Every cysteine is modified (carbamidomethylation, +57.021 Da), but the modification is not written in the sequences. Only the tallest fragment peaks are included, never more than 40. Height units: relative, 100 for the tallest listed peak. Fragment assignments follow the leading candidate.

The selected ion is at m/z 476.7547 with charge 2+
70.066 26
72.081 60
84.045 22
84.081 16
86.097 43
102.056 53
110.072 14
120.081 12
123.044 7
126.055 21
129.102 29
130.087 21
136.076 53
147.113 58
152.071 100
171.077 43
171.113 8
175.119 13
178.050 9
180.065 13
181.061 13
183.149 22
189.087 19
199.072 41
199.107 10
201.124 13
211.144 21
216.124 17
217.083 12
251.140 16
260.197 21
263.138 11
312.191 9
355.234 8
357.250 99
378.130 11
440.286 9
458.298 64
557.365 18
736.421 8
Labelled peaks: no ion series assigned
Putative IDs: no confident match

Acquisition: Species in the dataset: Caenorhabditis elegans and Homo sapiens. Proteins were cut into peptides with trypsin. The fragmentation method was HCD, and the measurements were made on Q Exactive HF.